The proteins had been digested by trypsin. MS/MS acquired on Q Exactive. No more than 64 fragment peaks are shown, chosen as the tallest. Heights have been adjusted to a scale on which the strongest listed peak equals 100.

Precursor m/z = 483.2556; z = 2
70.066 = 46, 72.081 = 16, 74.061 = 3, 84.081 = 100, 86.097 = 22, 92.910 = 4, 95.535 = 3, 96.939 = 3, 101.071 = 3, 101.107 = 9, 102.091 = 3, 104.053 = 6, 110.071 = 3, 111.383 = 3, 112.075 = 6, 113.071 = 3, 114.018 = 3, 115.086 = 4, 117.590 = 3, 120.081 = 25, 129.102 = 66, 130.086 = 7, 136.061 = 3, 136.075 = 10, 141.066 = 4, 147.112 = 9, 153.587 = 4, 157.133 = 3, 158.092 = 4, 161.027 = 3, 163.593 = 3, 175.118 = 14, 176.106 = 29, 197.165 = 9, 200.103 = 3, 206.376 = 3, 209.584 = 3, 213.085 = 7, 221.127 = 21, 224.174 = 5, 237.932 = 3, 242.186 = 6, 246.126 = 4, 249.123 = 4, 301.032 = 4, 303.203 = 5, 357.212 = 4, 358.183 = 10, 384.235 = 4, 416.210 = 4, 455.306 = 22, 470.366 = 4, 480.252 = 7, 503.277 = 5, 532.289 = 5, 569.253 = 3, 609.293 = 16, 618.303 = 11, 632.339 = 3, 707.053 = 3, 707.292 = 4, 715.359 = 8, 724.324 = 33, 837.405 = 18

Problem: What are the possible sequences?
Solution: KLDEASFR (99%)

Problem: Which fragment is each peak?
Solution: 84.08 Imm-K-NH3; 724.32 y6; 120.08 Imm-F; 86.10 Imm-L/I; 837.41 y7; 609.29 y5; 175.12 y1; 101.11 a1; 480.25 y4; 242.19 b2; 224.17 b2-H2O; 158.09 y1-NH3; 357.21 b3; 707.29 y6-NH3

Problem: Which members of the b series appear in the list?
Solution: b2 and b3.